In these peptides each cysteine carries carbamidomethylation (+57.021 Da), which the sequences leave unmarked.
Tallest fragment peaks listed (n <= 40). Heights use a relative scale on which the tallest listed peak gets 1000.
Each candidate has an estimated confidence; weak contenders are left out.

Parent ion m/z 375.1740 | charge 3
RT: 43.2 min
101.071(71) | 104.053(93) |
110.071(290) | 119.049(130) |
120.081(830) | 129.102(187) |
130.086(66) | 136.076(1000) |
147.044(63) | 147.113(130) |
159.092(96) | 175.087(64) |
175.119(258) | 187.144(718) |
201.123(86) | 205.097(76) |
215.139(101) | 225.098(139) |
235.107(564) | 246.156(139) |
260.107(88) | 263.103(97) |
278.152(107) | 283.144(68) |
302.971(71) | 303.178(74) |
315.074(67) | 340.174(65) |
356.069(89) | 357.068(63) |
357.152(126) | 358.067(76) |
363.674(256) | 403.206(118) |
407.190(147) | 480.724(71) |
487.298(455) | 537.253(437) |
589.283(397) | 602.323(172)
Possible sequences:
1. YFSHWNNR (0.99)
Modified residues: none; Elemental formula: C52H66N16O13; Calculated monoisotopic mass: 1122.4995 Da; Protein match: Glutaminyl-peptide cyclotransferase (QPCT, Q16769); Species: Homo sapiens; Neutral mass: 1122.500 Da; Order not fixed by the main ion series: none
Fragment ions: 110.071 = imm H, 120.081 = imm F, 136.076 = imm Y, 159.092 = imm W, 175.119 = y1, 225.098 = internal SH, 235.107 = internal FS, 283.144 = a2, 363.674 = y5^2, 403.206 = y3, 407.190 = y6^2, 480.724 = y7^2, 589.283 = y4

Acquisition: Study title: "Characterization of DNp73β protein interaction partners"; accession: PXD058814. The sample was prepared from Homo sapiens. The digesting enzyme was trypsin. Recorded with HCD fragmentation (instrument: Q Exactive HF).